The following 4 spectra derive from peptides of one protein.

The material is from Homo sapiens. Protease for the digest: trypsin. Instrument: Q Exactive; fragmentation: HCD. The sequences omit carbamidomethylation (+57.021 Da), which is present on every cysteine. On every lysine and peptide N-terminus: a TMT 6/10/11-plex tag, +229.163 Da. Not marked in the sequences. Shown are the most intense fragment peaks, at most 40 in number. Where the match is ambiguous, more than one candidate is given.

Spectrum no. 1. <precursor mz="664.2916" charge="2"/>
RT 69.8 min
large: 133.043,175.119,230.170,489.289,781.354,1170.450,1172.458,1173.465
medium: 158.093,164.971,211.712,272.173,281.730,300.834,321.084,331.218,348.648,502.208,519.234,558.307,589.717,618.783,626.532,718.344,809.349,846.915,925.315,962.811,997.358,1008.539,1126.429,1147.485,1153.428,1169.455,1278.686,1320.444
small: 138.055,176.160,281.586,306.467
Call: TSACCPSCR
ID confidence: fairly high
Marked peaks: 133.043: imm(C(cam)); 158.093: y1-NH3; 175.119: y1; 230.170: whole tag; 331.218: b1; 489.289: b3; 502.208: y4-NH3; 519.234: y4; 781.354: a5; 809.349: b5; 997.358: y8

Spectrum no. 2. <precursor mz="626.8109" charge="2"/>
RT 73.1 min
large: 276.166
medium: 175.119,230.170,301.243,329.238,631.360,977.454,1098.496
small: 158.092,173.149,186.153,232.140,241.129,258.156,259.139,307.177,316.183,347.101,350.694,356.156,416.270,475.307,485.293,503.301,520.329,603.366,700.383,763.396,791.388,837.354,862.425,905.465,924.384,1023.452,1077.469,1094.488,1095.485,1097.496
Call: VSSQCADTR
ID confidence: high
Marked peaks: 158.092: y1-NH3; 175.119: y1; 230.170: whole tag; 258.156: y2-H2O; 259.139: y2-NH3; 276.166: y2; 301.243: a1; 329.238: b1; 347.101: int(CAD); 416.270: b2; 475.307: a3; 485.293: b3-H2O; 503.301: b3; 603.366: a4; 631.360: b4; 763.396: a5; 791.388: b5; 837.354: y7; 862.425: b6; 924.384: y8; 977.454: b7

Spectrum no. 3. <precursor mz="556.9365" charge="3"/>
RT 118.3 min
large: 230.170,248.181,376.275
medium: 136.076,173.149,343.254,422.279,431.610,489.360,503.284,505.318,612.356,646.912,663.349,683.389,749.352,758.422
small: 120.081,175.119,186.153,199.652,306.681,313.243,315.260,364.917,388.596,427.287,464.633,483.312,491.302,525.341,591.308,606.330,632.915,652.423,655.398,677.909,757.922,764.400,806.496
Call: ICMDEDGNEK
ID confidence: high
Marked peaks: 230.170: whole tag; 315.260: a1; 343.254: b1; 376.275: y1; 503.284: b2; 505.318: y2; 606.330: a3; 749.352: b4

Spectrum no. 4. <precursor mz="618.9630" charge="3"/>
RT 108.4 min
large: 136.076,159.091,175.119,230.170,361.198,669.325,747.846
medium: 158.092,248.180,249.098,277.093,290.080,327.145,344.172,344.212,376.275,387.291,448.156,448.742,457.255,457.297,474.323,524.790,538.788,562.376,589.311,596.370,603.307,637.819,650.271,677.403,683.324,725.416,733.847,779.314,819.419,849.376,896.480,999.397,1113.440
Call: NLRENGYECEWR
ID confidence: high
Marked peaks: 136.076: imm(Y); 158.092: y1-NH3; 159.091: imm(W); 175.119: y1; 230.170: whole tag; 290.080: int(EC); 344.172: y2-NH3; 344.212: b1; 361.198: y2; 448.742: b6-NH3²⁺; 457.255: b6²⁺; 457.297: b2; 538.788: b7²⁺; 596.370: b3-NH3; 603.307: b8²⁺; 650.271: y4; 683.324: b9²⁺; 725.416: b4-NH3; 747.846: b10²⁺; 779.314: y5; 896.480: b6-NH3; 999.397: y7; 1113.440: y8

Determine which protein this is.
von Willebrand factor (VWF, P04275).